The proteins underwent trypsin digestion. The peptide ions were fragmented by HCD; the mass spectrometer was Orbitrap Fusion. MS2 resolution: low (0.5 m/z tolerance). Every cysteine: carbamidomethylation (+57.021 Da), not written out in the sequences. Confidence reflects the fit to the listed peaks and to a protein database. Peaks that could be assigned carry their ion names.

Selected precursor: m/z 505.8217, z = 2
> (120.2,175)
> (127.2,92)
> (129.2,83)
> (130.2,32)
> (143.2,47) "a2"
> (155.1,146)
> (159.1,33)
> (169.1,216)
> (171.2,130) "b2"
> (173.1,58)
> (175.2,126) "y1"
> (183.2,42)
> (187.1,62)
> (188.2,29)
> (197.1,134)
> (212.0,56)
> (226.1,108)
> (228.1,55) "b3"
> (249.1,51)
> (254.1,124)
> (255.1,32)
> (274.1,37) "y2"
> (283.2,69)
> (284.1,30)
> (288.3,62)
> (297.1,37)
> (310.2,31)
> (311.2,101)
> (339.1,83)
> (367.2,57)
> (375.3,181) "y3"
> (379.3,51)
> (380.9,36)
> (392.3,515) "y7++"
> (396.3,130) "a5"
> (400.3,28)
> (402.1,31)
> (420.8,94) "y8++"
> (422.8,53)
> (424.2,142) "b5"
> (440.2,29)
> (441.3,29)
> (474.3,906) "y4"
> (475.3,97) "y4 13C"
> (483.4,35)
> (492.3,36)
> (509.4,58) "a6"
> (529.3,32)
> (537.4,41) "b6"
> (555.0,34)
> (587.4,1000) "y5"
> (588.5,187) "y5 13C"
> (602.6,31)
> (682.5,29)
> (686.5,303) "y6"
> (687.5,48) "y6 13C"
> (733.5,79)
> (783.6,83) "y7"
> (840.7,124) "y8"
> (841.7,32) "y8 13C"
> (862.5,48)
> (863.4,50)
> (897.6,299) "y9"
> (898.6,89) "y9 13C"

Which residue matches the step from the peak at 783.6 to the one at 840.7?
Observed difference: 57.1. Matching residue: glycine (G). Residue mass: 57.0.

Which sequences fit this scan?
LGGPVIVTVR
Confidence: 0.99
Other contenders: none